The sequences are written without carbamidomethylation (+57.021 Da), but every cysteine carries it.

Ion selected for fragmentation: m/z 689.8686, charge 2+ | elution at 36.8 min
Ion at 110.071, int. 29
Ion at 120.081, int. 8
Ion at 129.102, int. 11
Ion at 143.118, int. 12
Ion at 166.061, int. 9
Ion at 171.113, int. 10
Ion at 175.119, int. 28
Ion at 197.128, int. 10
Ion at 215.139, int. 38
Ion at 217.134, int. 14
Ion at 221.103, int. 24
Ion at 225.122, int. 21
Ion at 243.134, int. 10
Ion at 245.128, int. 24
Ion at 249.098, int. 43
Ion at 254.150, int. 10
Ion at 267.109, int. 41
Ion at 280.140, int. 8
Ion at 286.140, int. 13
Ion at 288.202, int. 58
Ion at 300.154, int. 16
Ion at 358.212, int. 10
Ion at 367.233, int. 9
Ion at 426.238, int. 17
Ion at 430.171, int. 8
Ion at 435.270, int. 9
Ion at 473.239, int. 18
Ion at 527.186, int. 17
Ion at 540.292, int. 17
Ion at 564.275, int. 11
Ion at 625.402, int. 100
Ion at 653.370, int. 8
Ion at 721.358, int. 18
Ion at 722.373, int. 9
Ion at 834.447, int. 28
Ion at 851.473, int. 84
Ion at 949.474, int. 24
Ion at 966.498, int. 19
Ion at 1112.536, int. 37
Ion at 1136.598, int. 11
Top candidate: ELGLDPTIHDIR
Estimated probability: 99%
Not ruled out: none close
Molecular formula: C60H99N17O20
Theoretical neutral mass: 1377.7252 Da
Share of listed intensity explained: 51%
Bonds covered: 8 of 11
Measured neutral mass: 1377.723 Da
Explained peaks:
Ion at 110.071, int. 29 (H immonium)
Ion at 120.081, int. 8 (?)
Ion at 129.102, int. 11 (?)
Ion at 143.118, int. 12 (internal LG-CO)
Ion at 166.061, int. 9 (?)
Ion at 171.113, int. 10 (internal LG)
Ion at 175.119, int. 28 (y(1)+)
Ion at 197.128, int. 10 (?)
Ion at 215.139, int. 38 (a(2)+)
Ion at 217.134, int. 14 (?)
Ion at 221.103, int. 24 (?)
Ion at 225.122, int. 21 (b(2)-H2O+)
Ion at 243.134, int. 10 (b(2)+)
Ion at 245.128, int. 24 (?)
Ion at 249.098, int. 43 (?)
Ion at 254.150, int. 10 (?)
Ion at 267.109, int. 41 (?)
Ion at 280.140, int. 8 (?)
Ion at 286.140, int. 13 (internal GLD)
Ion at 288.202, int. 58 (y(2)+)
Ion at 300.154, int. 16 (b(3)+)
Ion at 358.212, int. 10 (?)
Ion at 367.233, int. 9 (?)
Ion at 426.238, int. 17 (y(7)++)
Ion at 430.171, int. 8 (?)
Ion at 435.270, int. 9 (?)
Ion at 473.239, int. 18 (?)
Ion at 527.186, int. 17 (?)
Ion at 540.292, int. 17 (y(4)+)
Ion at 564.275, int. 11 (internal PTIHD)
Ion at 625.402, int. 100 (?)
Ion at 653.370, int. 8 (y(5)+)
Ion at 721.358, int. 18 (?)
Ion at 722.373, int. 9 (?)
Ion at 834.447, int. 28 (y(7)-NH3+)
Ion at 851.473, int. 84 (y(7)+)
Ion at 949.474, int. 24 (y(8)-NH3+)
Ion at 966.498, int. 19 (y(8)+)
Ion at 1112.536, int. 37 (?)
Ion at 1136.598, int. 11 (y(10)+)

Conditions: The proteins underwent trypsin digestion. The measurements used Q Exactive as the mass spectrometer and HCD for fragmentation.